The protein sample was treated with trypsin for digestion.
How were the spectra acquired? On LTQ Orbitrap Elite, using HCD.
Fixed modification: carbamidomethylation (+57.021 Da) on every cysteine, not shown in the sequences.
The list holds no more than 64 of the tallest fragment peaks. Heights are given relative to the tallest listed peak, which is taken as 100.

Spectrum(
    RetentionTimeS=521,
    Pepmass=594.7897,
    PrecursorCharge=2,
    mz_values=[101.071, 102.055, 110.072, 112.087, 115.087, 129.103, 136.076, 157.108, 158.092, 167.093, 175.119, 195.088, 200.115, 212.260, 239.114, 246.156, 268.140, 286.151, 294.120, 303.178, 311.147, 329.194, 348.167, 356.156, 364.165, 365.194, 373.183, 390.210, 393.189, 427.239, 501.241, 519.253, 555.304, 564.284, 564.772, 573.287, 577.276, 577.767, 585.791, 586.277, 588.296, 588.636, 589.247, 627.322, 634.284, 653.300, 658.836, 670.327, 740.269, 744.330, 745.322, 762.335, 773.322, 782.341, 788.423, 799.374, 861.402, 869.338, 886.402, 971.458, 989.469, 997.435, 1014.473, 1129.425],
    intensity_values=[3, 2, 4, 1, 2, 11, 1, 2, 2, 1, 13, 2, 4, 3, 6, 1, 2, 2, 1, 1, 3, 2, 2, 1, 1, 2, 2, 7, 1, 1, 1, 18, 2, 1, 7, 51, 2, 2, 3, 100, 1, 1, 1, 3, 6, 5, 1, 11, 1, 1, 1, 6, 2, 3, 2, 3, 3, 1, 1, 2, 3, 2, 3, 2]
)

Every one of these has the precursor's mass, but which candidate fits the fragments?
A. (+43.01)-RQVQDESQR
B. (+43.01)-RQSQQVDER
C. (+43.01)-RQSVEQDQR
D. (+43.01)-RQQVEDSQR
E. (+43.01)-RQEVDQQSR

(+43.01)-RQVQDESQR, listed as A.

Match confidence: 85%
Ion assignments: parent-NH3(2+) = 586.277; y4 = 519.253; y1 = 175.119; b5 = 670.327; y3 = 390.210; y6 = 762.335; y5 = 634.284; b5-NH3 = 653.300; b1 = 200.115; b2-NH3 = 311.147; b6 = 799.374; parent-H2O(2+) = 585.791; y8 = 989.469; Imm-Q = 101.071; y7 = 861.402; b8 = 1014.473; b6-NH3 = 782.341; y2-NH3 = 286.151; y1-NH3 = 158.092; y8-H2O = 971.458; Imm-E = 102.055; y1-H2O = 157.108; b4 = 555.304; b8-NH3 = 997.435; y3-NH3 = 373.183; b7 = 886.402; Imm-R-NH3 = 112.087; b3 = 427.239; y6-NH3 = 745.322; y2 = 303.178; y4-H2O = 501.241; y6-H2O = 744.330